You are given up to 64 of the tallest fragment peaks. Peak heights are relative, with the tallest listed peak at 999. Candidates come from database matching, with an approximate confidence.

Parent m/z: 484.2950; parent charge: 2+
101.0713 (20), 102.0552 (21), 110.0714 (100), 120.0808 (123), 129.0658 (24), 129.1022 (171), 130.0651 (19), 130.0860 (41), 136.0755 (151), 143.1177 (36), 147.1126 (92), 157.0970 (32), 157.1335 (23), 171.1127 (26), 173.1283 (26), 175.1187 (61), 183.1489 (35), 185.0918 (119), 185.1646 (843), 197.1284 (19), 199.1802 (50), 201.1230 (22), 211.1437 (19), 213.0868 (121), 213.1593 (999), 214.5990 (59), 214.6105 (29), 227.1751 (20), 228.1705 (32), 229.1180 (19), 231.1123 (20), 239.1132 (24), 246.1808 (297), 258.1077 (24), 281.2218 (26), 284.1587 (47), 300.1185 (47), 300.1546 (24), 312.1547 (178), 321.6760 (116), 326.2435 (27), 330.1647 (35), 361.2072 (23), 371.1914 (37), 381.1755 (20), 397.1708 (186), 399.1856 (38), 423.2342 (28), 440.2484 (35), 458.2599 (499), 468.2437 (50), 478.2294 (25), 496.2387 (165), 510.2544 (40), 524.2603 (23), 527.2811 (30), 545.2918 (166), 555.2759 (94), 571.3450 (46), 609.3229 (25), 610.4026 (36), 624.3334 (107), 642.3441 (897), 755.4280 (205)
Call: VLIPSPDVK
Certainty: high
Calculated mass: 966.5750 Da | Intensity explained: 80% | Cleavages seen: 7 of 8 | Observed mass: 966.575 Da | Order not shown by the fragments: V1-L2
Assigned peaks: y1-18 129.1022 | y1-17 130.0860 | y1 147.1126 | internal PS-28 157.0970 | internal IP-28 183.1489 | internal PS 185.0918 | a2 185.1646 | internal LI-28 199.1802 | internal IP 211.1437 | internal PD 213.0868 | b2 213.1593 | internal LI 227.1751 | y2-18 228.1705 | y2 246.1808 | internal SPD 300.1185 | internal PDV 312.1547 | y6^2 321.6760 | b3 326.2435 | y3 361.2072 | internal PSPD 397.1708 | internal SPDV 399.1856 | y4-18 440.2484 | y4 458.2599 | internal PSPDV 496.2387 | y5-18 527.2811 | y5 545.2918 | y6-18 624.3334 | y6 642.3441 | y7 755.4280

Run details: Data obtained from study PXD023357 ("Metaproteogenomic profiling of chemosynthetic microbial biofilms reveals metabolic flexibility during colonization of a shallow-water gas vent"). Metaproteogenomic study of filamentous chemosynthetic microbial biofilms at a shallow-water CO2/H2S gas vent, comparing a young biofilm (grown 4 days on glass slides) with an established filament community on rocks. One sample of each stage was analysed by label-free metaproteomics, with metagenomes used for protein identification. Conditions of this sample: organism: microbial mat metagenome (Epsilon- and Gammaproteobacteria); material: filamentous microbial biofilm; setting: shallow-water marine gas vent, about 3 m depth; extract: total protein, Laemmli buffer and urea, in-gel trypsin digest; method: label-free nanoLC-MS/MS, C18, Q Exactive HF, data-dependent acquisition. The enzyme used for digestion was trypsin.